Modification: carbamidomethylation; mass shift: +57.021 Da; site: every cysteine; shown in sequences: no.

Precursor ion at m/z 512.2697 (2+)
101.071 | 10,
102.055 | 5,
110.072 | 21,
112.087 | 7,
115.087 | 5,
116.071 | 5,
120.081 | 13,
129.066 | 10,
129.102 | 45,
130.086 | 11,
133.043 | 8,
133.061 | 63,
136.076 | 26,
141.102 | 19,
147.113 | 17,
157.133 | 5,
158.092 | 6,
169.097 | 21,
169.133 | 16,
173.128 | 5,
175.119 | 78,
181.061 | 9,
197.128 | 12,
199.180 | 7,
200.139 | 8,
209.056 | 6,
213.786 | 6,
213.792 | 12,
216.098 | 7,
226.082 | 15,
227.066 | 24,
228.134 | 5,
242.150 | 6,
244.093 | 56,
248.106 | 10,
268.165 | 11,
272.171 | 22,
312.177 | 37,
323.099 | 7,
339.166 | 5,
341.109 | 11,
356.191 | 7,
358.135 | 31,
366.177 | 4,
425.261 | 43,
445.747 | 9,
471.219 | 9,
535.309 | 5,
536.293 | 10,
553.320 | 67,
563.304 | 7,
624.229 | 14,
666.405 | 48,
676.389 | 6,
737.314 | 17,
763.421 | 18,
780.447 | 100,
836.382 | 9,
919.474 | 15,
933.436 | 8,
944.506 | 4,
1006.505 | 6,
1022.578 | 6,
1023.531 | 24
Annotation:
y1 +R: 175.119
y2 +H: 312.177
y3 +L: 425.261
y4 +Q: 553.320
y5 +L: 666.405
y6 +N: 780.447
b2 +DQ: 244.093
b3 +N: 358.135
b4 +L: 471.219
y1-NH3: 158.092
y4-H2O: 535.309
y4-NH3: 536.293
y6-NH3: 763.421
b2-H2O: 226.082
b2-NH3: 227.066
b3-NH3: 341.109
a2: 216.098
prec: 1023.531
internal-NL-CO: 200.139
internal-NL: 228.134
internal-LQ: 242.150
internal-QNL: 356.191
imm Q: 101.071
imm H: 110.072
imm R-NH3: 112.087
ID: DQNLQLHR (99%)
Modifications: none
Elemental formula: C42H70N16O14
Calculated monoisotopic mass: 1022.5257 Da
Intensity explained: 58%
Backbone bonds with an ion: 6 of 7
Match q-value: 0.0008
Precursor neutral mass: 1022.525 Da
Order not fixed by the main ion series: D1-Q2

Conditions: Source species: Nicotiana benthamiana. The study isolates plant Cajal bodies from Nicotiana benthamiana leaves by fluorescence-activated nuclei and particle sorting of coilin-GFP-labelled particles and profiles them by label-free proteomics against nuclear input and negative-control samples. TurboID proximity labelling with Cajal body proteins as baits, against free TurboID, complements the isolated proteome. The deposited runs are search-engine peak list partitions, each pooling spectra from all samples of one experiment. Sample details: material: leaf; extract: streptavidin-enriched biotinylated proteins; treatment: biotin labelling; method: Q Exactive HF, top7; pooled peak list. The sample was digested using trypsin. These are deconvoluted peaks, so an ion of higher charge, the precursor included, can appear at its 1+ m/z.